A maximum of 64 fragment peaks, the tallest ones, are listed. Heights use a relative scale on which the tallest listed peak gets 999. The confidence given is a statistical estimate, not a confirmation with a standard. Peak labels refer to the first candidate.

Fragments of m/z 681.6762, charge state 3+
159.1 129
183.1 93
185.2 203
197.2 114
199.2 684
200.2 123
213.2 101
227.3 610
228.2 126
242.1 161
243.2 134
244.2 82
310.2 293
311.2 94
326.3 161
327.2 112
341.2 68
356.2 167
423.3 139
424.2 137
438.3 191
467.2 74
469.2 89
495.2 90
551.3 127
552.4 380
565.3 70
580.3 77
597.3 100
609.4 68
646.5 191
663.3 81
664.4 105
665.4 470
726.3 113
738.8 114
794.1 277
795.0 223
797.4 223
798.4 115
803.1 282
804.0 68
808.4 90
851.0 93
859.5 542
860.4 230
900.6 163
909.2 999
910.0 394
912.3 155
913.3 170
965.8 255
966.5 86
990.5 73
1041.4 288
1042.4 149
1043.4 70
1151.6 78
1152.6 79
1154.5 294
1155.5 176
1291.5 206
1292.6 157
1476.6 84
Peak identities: 726.3: y6; 797.4: y7 +A; 912.3: y8 +D; 1041.4: y9 +E; 1154.5: y10 +L; 1291.5: y11 +H; 646.5: y11++; 1476.6: y13 +NA; 738.8: y13++; 803.1: y14++ +Q; 859.5: y15++ +I; 909.2: y16++ +V; 965.8: y17++ +L; 227.3: b2 +IL; 326.3: b3 +V; 341.2: b6++ +IQN; 794.1: y14-H2O++; 664.4: b6-NH3; 199.2: a2; 798.4: y7 13C; 1042.4: y9 13C; 1155.5: y10 13C; 1292.6: y11 13C
Matches:
1. ILVIQNAHLEDAGNYNCR (confidence 99%)
Modified residues: none
Elemental formula: C87H139N27O28S
Theoretical neutral mass: 2042.0004 Da
Bond coverage: 12 of 17
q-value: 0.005
Protein: Titin (TTN, Q8WZ42)
Order not fixed by the main ion series: G13-R18

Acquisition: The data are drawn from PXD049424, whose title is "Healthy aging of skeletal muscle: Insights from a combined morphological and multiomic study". Material from Homo sapiens was analysed. Digestion enzyme: trypsin. The peptide ions were fragmented by HCD; the mass spectrometer was Orbitrap Fusion Lumos. Fragment masses are of low resolution, good to about 0.5 m/z.